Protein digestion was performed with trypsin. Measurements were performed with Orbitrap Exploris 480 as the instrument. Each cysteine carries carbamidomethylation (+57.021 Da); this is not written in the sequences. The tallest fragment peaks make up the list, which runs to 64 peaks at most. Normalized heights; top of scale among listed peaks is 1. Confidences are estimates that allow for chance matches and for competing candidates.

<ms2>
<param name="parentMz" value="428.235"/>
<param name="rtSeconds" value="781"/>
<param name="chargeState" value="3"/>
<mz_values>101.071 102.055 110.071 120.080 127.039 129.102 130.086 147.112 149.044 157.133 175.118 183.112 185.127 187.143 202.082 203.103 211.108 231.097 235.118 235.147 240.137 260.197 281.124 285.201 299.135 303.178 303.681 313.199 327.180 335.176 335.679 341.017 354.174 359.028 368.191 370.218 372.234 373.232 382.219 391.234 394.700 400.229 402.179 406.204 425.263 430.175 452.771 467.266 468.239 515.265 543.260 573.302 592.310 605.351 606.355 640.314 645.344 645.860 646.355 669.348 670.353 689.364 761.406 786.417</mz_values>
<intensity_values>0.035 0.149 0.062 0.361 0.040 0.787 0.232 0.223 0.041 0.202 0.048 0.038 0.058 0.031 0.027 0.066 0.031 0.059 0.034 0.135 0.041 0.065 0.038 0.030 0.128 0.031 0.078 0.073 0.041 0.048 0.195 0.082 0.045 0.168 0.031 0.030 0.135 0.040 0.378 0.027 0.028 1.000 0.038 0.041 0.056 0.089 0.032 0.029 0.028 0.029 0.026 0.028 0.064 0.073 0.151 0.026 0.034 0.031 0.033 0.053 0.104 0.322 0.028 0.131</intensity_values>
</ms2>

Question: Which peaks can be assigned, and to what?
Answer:
- y1, 147.112
- y2, 260.197
- y3, 391.234
- y5, 592.310
- y6, 689.364
- y7, 786.417
- b3, 313.199
- b4, 400.229
- y1-H2O, 129.102
- y1-NH3, 130.086
- b4-H2O, 382.219
- b5-H2O 2+, 240.137
- a3, 285.201
- a4, 372.234
- PSN-H2O internal, 281.124
- PSN internal, 299.135
- PSNM internal, 430.175
- PSNML internal, 543.260
- PPSNML internal, 640.314

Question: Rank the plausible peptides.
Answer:
  RGVSPPPSNMLK, probability 0.99